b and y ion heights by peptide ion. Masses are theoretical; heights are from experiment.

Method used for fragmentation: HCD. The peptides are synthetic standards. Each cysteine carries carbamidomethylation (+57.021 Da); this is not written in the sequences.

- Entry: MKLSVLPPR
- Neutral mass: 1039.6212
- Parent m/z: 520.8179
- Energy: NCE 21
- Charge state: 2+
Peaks
781.493 [100] "y7"
668.409 [60] "y6"
369.224 [59] "y3"
260.143 [55] "b2"
482.309 [39] "y4"
672.411 [39] "b6"
373.227 [27] "b3"
559.327 [21] "b5"
581.377 [18] "y5"
455.298 [16] "y8(2+)"
460.259 [9] "b4"
909.588 [4] "y8"
272.172 [2] "y2"
391.250 [2] "y7(2+)"
769.464 [2] "b7"
//

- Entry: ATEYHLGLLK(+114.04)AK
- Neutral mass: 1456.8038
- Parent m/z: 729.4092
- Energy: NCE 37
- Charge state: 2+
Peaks
743.477 [100] "y6"
147.113 [68] "y1"
460.288 [67] "y3"
856.561 [51] "y7"
602.257 [40] "b5"
218.150 [29] "y2"
573.372 [29] "y4"
173.092 [28] "b2"
993.620 [28] "y8"
772.362 [25] "b7"
302.135 [23] "b3"
497.314 [21] "y8(2+)"
686.456 [19] "y5"
885.446 [16] "b8"
715.341 [15] "b6"
998.531 [13] "b9"
//

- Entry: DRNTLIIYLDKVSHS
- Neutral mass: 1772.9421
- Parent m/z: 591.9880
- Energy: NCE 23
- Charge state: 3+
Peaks
557.304 [100] "y5"
713.394 [71] "b6"
672.331 [50] "y6"
826.478 [46] "b7"
474.743 [44] "y8(2+)"
785.415 [40] "y7"
948.479 [40] "y8"
531.285 [38] "y9(2+)"
600.310 [38] "b5"
279.156 [27] "y5(2+)"
495.274 [23] "b8(2+)"
357.201 [21] "b6(2+)"
413.743 [21] "b7(2+)"
989.541 [19] "b8"
393.211 [17] "y7(2+)"
766.428 [17] "b13(2+)"
429.209 [12] "y4"
330.141 [10] "y3"
722.912 [10] "b12(2+)"
106.050 [8] "y1"
243.109 [8] "y2"
587.827 [8] "y10(2+)"
1061.563 [8] "y9"
1217.652 [8] "b10"
300.659 [6] "b5(2+)"
336.669 [6] "y6(2+)"
551.816 [6] "b9(2+)"
834.957 [4] "b14(2+)"
1102.625 [4] "b9"
//

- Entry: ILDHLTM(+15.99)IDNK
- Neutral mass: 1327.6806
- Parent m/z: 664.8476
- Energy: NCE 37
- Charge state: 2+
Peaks
261.156 [100] "y2"
479.261 [60] "b4"
592.345 [39] "b5"
147.113 [36] "y1"
840.428 [30] "b7"
737.350 [27] "y6"
376.183 [24] "y3"
693.393 [22] "b6"
494.250 [16] "y8(2+)"
850.434 [16] "y7"
227.175 [15] "b2"
489.267 [13] "y4"
608.306 [9] "y10(2+)"
1068.539 [9] "b9"
551.763 [8] "y9(2+)"
636.302 [8] "y5"
987.493 [7] "y8"
342.202 [6] "b3"
1102.520 [6] "y9"
420.718 [4] "b7(2+)"
953.512 [4] "b8"
1215.604 [2] "y10"
//

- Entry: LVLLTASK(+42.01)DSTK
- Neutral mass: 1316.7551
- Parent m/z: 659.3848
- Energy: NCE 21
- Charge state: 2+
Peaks
879.442 [100] "y8"
326.244 [90] "b3"
213.160 [87] "b2"
553.309 [66] "y10(2+)"
1105.610 [53] "y10"
778.394 [52] "y7"
707.357 [46] "y6"
992.526 [45] "y9"
439.328 [40] "b4"
540.376 [23] "b5"
620.325 [16] "y5"
611.413 [15] "b6"
450.219 [13] "y4"
335.193 [8] "y3"
496.767 [6] "y9(2+)"
147.113 [5] "y1"
248.160 [5] "y2"
440.225 [5] "y8(2+)"
602.843 [4] "y11(2+)"
698.445 [4] "b7"
868.550 [3] "b8"
983.577 [3] "b9"
1070.609 [2] "b10"
1204.678 [2] "y11"
1171.657 [1] "b11"
//

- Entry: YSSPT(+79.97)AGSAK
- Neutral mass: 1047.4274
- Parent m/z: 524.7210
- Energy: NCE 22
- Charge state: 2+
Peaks
798.339 [100] "y8"
251.103 [63] "b2"
711.307 [62] "y7"
399.673 [59] "y8(2+)"
885.371 [43] "y9"
356.157 [16] "y7(2+)"
362.203 [12] "y4"
338.135 [8] "b3"
433.241 [7] "y5"
147.113 [3] "y1"
443.189 [3] "y9(2+)"
218.150 [2] "y2"
305.182 [2] "y3"
435.187 [2] "b4"
614.255 [2] "y6"
687.239 [2] "b6"
//

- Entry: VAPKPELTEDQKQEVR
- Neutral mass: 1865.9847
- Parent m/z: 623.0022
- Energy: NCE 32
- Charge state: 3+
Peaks
736.373 [100] "y12(2+)"
623.325 [35] "y10(2+)"
848.947 [18] "y14(2+)"
274.187 [10] "y2"
531.289 [10] "y4"
800.420 [10] "y13(2+)"
171.113 [8] "b2"
787.442 [7] "y6"
622.356 [6] "b6"
659.383 [6] "y5"
1132.559 [6] "y9"
175.119 [5] "y1"
902.469 [5] "y7"
403.230 [4] "y3"
1031.512 [4] "y8"
1471.739 [4] "y12"
394.225 [3] "y6(2+)"
687.847 [3] "y11(2+)"
1080.557 [3] "b10"
1245.643 [3] "y10"
451.738 [2] "y7(2+)"
566.783 [2] "y9(2+)"
884.465 [2] "y15(2+)"
//

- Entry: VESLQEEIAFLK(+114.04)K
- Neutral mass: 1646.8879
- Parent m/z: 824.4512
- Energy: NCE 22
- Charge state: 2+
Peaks
710.396 [100] "y11(2+)"
720.440 [63] "y5"
1091.609 [60] "y8"
1219.668 [54] "y9"
649.403 [46] "y4"
962.567 [41] "y7"
389.251 [32] "y2"
502.335 [31] "y3"
833.524 [30] "y6"
557.293 [24] "b5"
928.462 [23] "b8"
999.499 [23] "b9"
147.113 [22] "y1"
316.150 [22] "b3"
229.118 [21] "b2"
1419.784 [19] "y11"
666.880 [17] "y10(2+)"
1146.568 [17] "b10"
686.336 [16] "b6"
774.917 [16] "y12(2+)"
429.234 [15] "b4"
1501.790 [14] "b12"
1259.652 [12] "b11"
610.338 [11] "y9(2+)"
1332.752 [8] "y10"
//

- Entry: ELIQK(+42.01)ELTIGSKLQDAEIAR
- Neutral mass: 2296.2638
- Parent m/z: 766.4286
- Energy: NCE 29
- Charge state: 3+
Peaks
907.505 [100] "y16(2+)"
822.452 [83] "y15(2+)"
971.534 [71] "y17(2+)"
757.930 [51] "y14(2+)"
1028.076 [51] "y18(2+)"
701.388 [50] "y13(2+)"
594.323 [47] "y11(2+)"
243.134 [44] "b2"
1187.638 [28] "y11"
915.489 [24] "y8"
674.347 [22] "y6"
802.405 [22] "y7"
650.865 [21] "y12(2+)"
559.320 [20] "y5"
356.218 [8] "b3"
522.296 [8] "y9(2+)"
565.812 [8] "y10(2+)"
1300.722 [8] "y12"
175.119 [7] "y1"
654.382 [7] "b5"
1130.616 [7] "y10"
1043.584 [6] "y9"
1401.770 [6] "y13"
246.156 [5] "y2"
359.240 [5] "y3"
484.277 [2] "b4"
783.425 [2] "b6"
488.283 [1] "y4"
//